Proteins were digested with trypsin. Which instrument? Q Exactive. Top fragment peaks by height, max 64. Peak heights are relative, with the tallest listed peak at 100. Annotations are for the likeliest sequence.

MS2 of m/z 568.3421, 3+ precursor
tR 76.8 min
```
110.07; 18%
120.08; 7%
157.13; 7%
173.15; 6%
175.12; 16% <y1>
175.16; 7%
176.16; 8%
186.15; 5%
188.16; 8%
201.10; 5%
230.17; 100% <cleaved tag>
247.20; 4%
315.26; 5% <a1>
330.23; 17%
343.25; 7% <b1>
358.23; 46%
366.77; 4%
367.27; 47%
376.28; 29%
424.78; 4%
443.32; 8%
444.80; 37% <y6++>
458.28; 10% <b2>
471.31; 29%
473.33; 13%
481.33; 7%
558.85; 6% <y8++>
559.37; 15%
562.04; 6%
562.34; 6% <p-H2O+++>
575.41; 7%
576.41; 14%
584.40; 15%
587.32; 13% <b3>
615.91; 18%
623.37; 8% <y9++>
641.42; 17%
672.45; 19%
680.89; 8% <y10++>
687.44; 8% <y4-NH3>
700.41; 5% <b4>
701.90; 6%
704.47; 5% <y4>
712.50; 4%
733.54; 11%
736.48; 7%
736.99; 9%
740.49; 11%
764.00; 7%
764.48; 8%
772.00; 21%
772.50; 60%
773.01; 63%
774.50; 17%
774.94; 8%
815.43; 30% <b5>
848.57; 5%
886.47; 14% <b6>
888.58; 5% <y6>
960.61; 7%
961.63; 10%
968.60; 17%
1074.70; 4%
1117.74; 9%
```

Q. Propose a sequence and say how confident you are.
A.
* [TMT6plex]-IDEIDAIATK[TMT6plex]R (confidence 99%)

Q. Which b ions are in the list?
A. b1, b2, b3, b4, b5 and b6.